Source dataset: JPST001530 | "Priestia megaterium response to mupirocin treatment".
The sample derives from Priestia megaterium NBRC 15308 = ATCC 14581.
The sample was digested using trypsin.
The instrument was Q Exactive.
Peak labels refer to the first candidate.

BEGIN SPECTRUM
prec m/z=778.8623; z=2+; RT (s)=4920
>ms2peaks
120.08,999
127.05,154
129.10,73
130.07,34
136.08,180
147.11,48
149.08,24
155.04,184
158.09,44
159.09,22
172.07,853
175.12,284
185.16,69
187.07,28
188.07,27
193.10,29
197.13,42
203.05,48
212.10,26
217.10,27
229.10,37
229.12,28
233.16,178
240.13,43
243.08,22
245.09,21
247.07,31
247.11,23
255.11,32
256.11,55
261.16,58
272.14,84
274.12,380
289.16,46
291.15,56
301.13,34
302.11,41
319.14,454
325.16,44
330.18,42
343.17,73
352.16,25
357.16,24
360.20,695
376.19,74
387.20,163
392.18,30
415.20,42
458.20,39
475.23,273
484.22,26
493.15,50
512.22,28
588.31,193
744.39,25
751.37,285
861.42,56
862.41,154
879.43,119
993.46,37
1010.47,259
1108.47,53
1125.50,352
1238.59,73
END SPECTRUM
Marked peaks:
* 120.08 = Imm-F
* 136.08 = Imm-Y
* 155.04 = b2-NH3
* 158.09 = y1-NH3
* 172.07 = b2
* 175.12 = y1
* 187.07 = DA internal
* 229.12 = ID internal
* 233.16 = FI-CO internal
* 247.07 = DM internal
* 261.16 = FI internal
* 272.14 = y2-NH3
* 289.16 = y2
* 291.15 = a3
* 301.13 = b3-H2O
* 302.11 = b3-NH3
* 319.14 = b3
* 343.17 = y3-NH3
* 360.20 = y3
* 376.19 = y6++
* 392.18 = YLD internal
* 415.20 = b4-NH3
* 458.20 = y4-NH3
* 475.23 = y4
* 588.31 = y5
* 751.37 = y6
* 861.42 = y7-H2O
* 862.41 = y7-NH3
* 879.43 = y7
* 1010.47 = y8
* 1108.47 = y9-NH3
* 1125.50 = y9
* 1238.59 = y10
Best candidate: GNFIDMQYLDANR
ID confidence: confident
Backbone bonds with an ion: 11 of 12; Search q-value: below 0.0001; Taxon: Priestia megaterium; Stretches of unproven order: G1-N2